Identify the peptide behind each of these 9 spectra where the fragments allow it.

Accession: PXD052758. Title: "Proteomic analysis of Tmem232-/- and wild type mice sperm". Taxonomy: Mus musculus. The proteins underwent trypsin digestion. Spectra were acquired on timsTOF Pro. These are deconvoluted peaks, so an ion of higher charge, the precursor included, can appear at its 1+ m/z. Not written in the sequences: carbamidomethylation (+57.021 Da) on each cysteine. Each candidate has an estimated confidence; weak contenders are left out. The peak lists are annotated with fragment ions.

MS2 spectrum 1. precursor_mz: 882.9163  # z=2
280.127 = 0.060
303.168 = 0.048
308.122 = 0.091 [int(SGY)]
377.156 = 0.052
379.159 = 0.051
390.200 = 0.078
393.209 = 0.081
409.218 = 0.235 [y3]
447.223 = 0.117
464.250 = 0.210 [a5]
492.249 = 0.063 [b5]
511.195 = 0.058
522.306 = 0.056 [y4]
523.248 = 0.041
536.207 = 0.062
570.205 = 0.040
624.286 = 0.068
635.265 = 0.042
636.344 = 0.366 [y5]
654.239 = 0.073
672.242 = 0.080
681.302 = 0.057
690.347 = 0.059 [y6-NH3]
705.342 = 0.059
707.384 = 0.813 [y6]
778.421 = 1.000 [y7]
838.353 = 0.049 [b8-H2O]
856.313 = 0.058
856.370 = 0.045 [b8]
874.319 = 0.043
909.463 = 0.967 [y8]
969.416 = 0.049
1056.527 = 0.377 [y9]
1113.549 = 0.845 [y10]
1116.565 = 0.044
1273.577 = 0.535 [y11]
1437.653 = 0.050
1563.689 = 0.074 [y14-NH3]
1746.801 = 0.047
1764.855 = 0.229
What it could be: {"ALSGYCGFMAANLYAR": "99%"}
PTMs: only the fixed ones | Mass error: +3.2 ppm | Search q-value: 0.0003 | Protein match: Coatomer subunit beta (Copb1, Q9JIF7) | Measured neutral mass: 1763.818 Da | Order taken from the database: A1-Y5, Y14-R16

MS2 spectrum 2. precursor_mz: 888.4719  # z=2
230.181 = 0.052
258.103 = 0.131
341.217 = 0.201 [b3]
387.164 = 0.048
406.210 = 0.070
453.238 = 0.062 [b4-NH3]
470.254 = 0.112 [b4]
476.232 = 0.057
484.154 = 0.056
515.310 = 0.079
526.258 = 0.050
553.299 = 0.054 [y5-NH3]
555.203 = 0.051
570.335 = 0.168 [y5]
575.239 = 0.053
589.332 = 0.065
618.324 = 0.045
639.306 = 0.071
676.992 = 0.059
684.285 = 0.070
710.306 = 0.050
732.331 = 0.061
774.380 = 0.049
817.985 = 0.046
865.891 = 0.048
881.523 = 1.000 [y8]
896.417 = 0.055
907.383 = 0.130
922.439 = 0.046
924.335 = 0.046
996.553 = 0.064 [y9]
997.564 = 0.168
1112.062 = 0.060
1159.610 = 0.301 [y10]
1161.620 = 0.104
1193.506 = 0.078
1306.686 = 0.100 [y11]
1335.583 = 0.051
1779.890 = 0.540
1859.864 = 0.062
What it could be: {"IVQEFYDPLTPINAR": "90%"}
PTMs: none | Mass error: +2.2 ppm | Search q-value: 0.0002 | Protein match: Claudin-1 (Cldn1, O88551) | Measured neutral mass: 1774.929 Da | Order taken from the database: I1-Q3, P8-T10, P11-R15

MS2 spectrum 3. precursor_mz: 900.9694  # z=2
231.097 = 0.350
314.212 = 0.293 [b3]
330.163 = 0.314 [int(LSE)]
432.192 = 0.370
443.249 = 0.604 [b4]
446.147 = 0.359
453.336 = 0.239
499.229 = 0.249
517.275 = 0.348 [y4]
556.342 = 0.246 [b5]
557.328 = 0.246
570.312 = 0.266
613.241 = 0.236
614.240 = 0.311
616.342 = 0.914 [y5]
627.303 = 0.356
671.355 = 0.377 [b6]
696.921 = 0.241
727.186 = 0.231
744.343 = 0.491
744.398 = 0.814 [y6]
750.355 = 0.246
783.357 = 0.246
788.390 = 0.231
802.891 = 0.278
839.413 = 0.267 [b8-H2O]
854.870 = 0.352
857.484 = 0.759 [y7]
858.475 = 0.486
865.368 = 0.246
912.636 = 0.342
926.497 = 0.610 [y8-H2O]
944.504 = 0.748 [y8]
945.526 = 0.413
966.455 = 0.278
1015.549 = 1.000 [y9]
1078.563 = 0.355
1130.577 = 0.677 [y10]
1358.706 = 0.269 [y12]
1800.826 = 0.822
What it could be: {"LLSELDDASLQVENVR": "99%"}
PTMs: none | Mass error: -1.3 ppm | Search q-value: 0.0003 | Protein match: Utrophin (Utrn, E9Q6R7) | Measured neutral mass: 1799.924 Da | Order taken from the database: L1-S3, E13-R16

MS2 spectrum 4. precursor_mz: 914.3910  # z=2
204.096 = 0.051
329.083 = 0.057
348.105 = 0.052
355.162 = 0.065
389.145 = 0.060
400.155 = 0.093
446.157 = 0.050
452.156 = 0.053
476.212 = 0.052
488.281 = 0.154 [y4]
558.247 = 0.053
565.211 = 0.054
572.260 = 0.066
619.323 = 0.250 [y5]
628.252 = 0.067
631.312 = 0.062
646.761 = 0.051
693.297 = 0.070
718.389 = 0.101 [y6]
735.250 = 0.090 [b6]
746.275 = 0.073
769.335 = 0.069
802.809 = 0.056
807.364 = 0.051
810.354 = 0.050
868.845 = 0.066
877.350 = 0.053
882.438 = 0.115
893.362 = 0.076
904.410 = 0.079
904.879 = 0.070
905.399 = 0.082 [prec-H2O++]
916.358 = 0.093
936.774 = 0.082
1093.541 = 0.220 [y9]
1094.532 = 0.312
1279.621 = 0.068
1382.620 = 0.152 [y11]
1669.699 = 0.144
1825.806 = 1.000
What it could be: {"EGCVCEPDYVMLNNK": "90%"}
PTMs: only the fixed ones | Mass error: +2.0 ppm | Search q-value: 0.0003 | Measured neutral mass: 1826.767 Da | Order taken from the database: E1-V4, C5-E6, P7-Y9, L12-K15

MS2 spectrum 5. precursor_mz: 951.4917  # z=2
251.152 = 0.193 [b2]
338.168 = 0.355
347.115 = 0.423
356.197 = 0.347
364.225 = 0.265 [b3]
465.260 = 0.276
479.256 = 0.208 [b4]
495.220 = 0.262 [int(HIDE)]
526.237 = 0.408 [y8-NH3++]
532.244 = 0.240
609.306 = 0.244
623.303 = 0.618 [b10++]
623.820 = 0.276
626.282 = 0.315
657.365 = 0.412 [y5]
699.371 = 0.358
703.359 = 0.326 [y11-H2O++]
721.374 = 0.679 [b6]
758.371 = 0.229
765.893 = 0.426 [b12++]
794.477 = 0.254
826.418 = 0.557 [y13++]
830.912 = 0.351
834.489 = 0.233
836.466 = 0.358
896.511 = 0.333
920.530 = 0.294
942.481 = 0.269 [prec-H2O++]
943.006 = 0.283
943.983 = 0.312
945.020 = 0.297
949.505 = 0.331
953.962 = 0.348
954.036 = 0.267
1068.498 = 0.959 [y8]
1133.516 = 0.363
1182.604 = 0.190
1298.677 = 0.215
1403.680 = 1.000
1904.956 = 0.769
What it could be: {"LHIDEILNHCWVQPK": "90%"}
PTMs: only the fixed ones | Mass error: +3.7 ppm | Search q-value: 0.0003 | Protein match: Testis-specific serine/threonine-protein kinase 1 (Tssk1b, Q61241) | Measured neutral mass: 1900.969 Da | Order taken from the database: L1-H2, E5-I6, N8-C10, W11-V12, Q13-K15

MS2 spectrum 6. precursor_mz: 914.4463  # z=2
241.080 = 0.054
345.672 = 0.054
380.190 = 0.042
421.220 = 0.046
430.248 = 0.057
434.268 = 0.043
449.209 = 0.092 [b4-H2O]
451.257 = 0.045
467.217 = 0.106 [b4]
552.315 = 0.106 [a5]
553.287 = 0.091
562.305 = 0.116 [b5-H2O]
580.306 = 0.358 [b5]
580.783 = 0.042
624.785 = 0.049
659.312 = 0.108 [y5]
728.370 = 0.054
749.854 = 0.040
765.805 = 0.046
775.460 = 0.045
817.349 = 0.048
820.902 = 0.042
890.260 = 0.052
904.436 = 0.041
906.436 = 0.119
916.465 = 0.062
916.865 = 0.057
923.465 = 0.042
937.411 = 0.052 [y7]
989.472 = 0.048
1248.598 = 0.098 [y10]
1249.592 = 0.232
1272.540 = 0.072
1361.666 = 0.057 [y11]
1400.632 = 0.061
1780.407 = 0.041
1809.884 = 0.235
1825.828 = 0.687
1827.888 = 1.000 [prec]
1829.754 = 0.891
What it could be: {"ELSHLPTLYDYSAYR": "90%"}
PTMs: none | Mass error: -3.2 ppm | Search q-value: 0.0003 | Protein match: Complement component C7 (C7, D3YXF5) | Measured neutral mass: 1826.878 Da | Order taken from the database: E1-H4, P6-L8, Y9-D10, Y11-R15

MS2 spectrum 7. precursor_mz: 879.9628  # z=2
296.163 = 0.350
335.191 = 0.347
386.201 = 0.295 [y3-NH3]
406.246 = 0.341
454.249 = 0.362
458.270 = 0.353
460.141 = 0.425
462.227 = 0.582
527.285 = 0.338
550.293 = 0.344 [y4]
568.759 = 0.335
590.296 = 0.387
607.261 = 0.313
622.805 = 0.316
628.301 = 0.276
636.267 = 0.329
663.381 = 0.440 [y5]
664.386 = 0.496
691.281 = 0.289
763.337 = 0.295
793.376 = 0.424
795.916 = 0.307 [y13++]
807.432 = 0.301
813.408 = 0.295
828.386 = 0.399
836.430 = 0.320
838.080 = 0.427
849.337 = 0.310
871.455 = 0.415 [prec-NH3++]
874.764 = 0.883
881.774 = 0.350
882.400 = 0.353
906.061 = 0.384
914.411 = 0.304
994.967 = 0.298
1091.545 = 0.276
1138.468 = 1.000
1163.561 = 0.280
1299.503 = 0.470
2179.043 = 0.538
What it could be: {"APLSEEDQLLIFQQK": "60%", "other": "40%"}
Measured neutral mass: 1757.911 Da

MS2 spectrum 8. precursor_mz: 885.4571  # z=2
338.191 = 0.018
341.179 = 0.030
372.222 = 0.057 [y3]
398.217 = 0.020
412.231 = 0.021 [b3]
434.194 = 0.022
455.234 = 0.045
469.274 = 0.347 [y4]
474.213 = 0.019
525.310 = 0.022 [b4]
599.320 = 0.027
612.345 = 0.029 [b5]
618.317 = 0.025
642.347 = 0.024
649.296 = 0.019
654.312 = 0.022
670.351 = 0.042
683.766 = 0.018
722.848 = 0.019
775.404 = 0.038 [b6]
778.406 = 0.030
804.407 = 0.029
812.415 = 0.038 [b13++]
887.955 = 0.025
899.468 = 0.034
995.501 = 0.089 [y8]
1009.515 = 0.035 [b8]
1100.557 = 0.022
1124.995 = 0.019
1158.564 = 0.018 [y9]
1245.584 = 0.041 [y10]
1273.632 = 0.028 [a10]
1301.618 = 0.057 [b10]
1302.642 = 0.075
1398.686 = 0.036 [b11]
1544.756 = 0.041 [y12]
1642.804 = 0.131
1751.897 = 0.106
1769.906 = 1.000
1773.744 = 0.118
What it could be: {"KPWLSYPHYEPPQK": "98%"}
PTMs: none | Mass error: +3.4 ppm | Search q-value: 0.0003 | Protein match: Prenylcysteine oxidase 1 (Pcyox1, Q9CQF9) | Measured neutral mass: 1768.900 Da | Order taken from the database: K1-P2, P7-H8, Y9-E10, P12-Q13

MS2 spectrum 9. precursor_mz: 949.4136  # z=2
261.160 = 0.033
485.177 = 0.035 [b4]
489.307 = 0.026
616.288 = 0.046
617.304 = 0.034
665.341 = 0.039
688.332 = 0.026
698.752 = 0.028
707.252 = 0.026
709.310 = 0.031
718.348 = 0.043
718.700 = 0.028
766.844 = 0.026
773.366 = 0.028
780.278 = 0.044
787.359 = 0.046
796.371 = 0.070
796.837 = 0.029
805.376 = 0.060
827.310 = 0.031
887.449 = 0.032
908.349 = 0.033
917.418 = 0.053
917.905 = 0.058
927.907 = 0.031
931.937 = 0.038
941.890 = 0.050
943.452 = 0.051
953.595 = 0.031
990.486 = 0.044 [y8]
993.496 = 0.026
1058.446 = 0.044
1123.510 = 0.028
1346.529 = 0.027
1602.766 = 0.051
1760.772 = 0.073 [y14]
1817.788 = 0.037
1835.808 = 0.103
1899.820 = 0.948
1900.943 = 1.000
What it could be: {"HMSEFM[Oxidation]ECNLDELVK": "60%", "other": "40%"}
Measured neutral mass: 1896.813 Da